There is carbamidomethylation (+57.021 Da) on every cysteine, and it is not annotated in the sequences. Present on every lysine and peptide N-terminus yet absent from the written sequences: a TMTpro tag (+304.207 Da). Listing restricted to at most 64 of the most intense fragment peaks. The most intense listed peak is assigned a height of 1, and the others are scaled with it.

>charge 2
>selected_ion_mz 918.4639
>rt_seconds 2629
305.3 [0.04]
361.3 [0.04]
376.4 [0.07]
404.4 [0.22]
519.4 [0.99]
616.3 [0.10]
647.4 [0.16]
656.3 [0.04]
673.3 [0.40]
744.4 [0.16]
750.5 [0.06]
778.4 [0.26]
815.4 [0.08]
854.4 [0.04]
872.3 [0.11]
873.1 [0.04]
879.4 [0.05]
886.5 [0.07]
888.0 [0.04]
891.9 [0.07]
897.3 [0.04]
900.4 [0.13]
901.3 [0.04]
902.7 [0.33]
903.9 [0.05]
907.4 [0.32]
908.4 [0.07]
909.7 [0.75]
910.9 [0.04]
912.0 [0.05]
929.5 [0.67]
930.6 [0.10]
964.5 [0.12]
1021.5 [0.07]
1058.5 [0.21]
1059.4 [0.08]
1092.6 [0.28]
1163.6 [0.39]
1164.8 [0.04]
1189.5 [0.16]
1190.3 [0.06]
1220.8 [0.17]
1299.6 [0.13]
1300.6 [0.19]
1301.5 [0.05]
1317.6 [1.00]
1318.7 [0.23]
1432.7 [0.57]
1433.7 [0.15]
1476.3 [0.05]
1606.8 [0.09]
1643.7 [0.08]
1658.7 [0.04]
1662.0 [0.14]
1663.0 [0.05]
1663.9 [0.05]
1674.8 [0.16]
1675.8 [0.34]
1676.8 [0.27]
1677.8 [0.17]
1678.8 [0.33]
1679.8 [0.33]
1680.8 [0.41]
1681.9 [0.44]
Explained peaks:
- y14, 1317.6
- y5 or b2, 519.4
- p-H2O^2, 909.7
- y11, 929.5
- y15, 1432.7
- y7, 673.3
- b9, 1163.6
- b5, 907.4
- b8, 1092.6
- b4, 778.4
- y14 M+1, 1318.7
- b1, 404.4
- y12, 1058.5
- b11-NH3 or y14-NH3, 1300.6
- b10, 1220.8
- b3, 647.4
- y8, 744.4
- y13, 1189.5
- y15 M+1, 1433.7
- b15, 1662.0
- b11-H2O or y14-H2O, 1299.6
- b6, 964.5
- y10, 872.3
- y6, 616.3
- y11 M+1, 930.6
- y9, 815.4
- y12 M+1, 1059.4
- b15-H2O, 1643.7
- b5 M+1, 908.4
- a1, 376.4
- b7, 1021.5
- a4, 750.5
- b15 M+1, 1663.0
- a5, 879.4
- y7-NH3, 656.3
- y3, 361.3
- b9 M+1, 1164.8
- y10-H2O, 854.4
Rank 1: VDQMEGGAAGPSASVR (confidence 0.99)
Mass error: -1.9 ppm | Bonds covered: 12 of 15 | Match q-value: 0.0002 | Protein: SUN domain-containing protein 1 (SUN1, O94901) | Position in protein: 397-412 | Species: Homo sapiens | Stretches of unproven order: P11-A13, S14-V15

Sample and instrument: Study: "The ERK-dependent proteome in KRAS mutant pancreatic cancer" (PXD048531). Biological source: Homo sapiens. The sample: material: cultured cells; health: pancreatic ductal adenocarcinoma (KRAS mutant); extract: total peptides (global proteome); multiplexed conditions: SCH772984 1 uM vs vehicle (DMSO), 1 h and 24 h; fraction: 8. The digesting enzyme was trypsin. Mass spectrometer: Orbitrap Fusion Lumos. Fragmentation method: CID. Fragment masses are of low resolution, good to about 0.5 m/z.